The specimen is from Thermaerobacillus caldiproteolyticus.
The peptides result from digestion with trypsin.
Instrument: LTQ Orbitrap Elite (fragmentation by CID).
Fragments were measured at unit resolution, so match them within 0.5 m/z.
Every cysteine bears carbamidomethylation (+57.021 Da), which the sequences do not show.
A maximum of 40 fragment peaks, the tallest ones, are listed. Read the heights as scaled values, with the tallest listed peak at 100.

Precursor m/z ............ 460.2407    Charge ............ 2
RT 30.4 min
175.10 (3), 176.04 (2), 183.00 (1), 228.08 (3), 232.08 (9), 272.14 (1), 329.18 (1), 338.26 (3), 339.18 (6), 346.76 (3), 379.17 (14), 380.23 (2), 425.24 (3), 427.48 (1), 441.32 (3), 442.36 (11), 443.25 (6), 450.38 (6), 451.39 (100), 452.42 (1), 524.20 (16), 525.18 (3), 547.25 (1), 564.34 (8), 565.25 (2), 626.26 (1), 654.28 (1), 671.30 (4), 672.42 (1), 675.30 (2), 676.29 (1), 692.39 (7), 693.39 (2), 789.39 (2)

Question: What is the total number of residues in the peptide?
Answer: Its length is 8 residues.

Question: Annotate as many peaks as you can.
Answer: 175.10 is y1+ +R, 232.08 is y2+ +G, 379.17 is y3+ +F, 564.34 is y5+ +NA, 692.39 is y6+ +Q, 346.76 is y6++, 228.08 is b2+ +QV, 338.26 is b3-H2O+, 339.18 is b3-NH3+, 524.20 is b5-NH3+, 671.30 is b6-NH3+, 451.39 is precursor-H2O++, 380.23 is y3+ isotope, 525.18 is b5-NH3+ isotope, 565.25 is y5+ isotope, 672.42 is b6-NH3+ isotope, 693.39 is y6+ isotope

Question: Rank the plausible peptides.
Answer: QVQNAFGR, confident

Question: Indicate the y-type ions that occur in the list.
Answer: y1, y2, y3, y5 and y6.